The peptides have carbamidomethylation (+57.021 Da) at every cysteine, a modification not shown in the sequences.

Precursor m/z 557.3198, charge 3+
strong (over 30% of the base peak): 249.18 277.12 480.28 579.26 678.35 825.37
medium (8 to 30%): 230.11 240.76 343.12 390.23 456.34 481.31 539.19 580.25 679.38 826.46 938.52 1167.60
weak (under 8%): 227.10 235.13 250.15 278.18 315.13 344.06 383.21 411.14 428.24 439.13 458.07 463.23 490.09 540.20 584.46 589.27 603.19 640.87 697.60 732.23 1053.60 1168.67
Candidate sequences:
#1 IYILNDLFVVPHAR (99%)
Theoretical neutral mass: 1668.9352 Da | Error: +1.4 ppm | Backbone bonds with an ion: 10 of 13 | Source protein: Uncharacterized N-acetyltransferase YhfO (yhfO, O07614) | Position in protein: 76-89 | Species: Bacillus subtilis | Observed mass: 1668.938 Da
Assigned peaks: 240.76: y4^2, 249.18: a2, 277.12: b2, 383.21: y3, 390.23: b3, 463.23: y4-NH3, 480.28: y4, 481.31: y4 isotope, 579.26: y5, 580.25: y5 isotope, 584.46: y10^2, 640.87: y11^2, 678.35: y6, 679.38: y6 isotope, 697.60: y12^2, 732.23: b6, 825.37: y7, 826.46: y7 isotope, 938.52: y8, 1053.60: y9, 1167.60: y10, 1168.67: y10 isotope

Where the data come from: The biological material was derived from Bacillus subtilis subsp. subtilis NCIB 3610 = ATCC 6051 = DSM 10. Recorded for this sample: strain: NCIB 3610; material: pellicle biofilm cells; time: 28 h. Proteolysis was carried out with trypsin. Fragmentation = HCD. Fragments were measured at unit resolution, so match them within 0.5 m/z.